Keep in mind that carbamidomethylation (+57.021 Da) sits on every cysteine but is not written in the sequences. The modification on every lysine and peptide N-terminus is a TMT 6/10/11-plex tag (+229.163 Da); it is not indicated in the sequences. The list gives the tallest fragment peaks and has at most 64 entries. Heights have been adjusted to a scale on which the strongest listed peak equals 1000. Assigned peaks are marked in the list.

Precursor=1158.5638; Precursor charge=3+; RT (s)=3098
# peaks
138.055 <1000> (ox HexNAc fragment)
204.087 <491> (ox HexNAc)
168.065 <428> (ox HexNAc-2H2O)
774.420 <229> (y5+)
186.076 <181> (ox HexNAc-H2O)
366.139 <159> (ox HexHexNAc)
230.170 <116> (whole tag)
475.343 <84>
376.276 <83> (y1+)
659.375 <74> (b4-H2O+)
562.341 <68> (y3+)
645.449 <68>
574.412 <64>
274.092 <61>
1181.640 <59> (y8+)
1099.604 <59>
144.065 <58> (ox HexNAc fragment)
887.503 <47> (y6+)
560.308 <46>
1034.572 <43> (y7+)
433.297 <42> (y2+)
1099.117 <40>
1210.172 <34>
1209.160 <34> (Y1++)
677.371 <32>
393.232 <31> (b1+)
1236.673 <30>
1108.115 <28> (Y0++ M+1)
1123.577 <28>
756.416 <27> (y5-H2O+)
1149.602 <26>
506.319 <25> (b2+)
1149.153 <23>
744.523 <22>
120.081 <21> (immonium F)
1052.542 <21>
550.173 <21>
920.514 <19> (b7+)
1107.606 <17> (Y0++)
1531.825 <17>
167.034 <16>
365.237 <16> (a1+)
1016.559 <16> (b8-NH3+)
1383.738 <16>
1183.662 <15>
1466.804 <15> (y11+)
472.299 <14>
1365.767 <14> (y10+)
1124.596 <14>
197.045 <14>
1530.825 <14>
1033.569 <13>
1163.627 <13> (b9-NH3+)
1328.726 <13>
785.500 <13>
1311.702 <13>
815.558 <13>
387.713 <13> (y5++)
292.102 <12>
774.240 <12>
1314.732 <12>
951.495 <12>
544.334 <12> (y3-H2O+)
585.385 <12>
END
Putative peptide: YLGNATAIFFLPDEGK with an N-glycan of about 1257 Da, composition not settled, taking the precursor as the M+2 isotope peak, probability 90%
Measured neutral mass: 3472.670 Da

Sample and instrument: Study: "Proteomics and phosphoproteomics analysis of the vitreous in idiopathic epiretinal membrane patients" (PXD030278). Sample species: Homo sapiens. Recorded for this sample: material: vitreous humor. Digestion was done with trypsin. Fragmentation was carried out by HCD, with Orbitrap Exploris 480 as the instrument.